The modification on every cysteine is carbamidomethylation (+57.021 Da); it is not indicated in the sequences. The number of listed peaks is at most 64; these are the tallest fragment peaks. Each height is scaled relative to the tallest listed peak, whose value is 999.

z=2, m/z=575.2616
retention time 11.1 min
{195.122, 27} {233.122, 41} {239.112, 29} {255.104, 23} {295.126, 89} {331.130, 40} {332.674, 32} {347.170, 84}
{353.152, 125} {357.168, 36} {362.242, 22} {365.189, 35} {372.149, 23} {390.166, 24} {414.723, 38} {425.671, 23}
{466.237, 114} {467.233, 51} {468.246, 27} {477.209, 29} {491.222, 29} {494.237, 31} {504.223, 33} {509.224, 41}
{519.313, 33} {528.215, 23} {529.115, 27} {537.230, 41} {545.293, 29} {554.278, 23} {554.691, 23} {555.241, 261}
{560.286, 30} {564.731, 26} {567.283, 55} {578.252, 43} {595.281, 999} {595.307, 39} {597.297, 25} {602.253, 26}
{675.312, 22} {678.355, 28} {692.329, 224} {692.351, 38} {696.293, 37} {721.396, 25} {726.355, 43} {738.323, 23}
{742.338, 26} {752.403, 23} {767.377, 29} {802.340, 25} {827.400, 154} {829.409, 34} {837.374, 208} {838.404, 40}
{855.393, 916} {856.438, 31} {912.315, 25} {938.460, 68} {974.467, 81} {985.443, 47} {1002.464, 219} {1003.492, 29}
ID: THNLEPYFE - 99%
Precursor error: -4.5 ppm
Source protein: Keratin, type II cytoskeletal 1 (KRT1, P04264)
Measured neutral mass: 1148.509 Da
Fragment assignments:
b2	239.112
y2	295.126
b3	353.152
int(HNL)	365.189
int(EPY)	390.166
b4	466.237
y4-H2O	537.230
y4	555.241
a5	567.283
b5-NH3	578.252
b5	595.281
b6-NH3	675.312
b6	692.329
a7	827.400
b7-H2O	837.374
b7	855.393
a8	974.467
b8-NH3	985.443
b8	1002.464

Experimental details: The sample derives from Homo sapiens. Digestion protease: trypsin. The fragmentation method was CID, and the measurements were made on timsTOF Pro.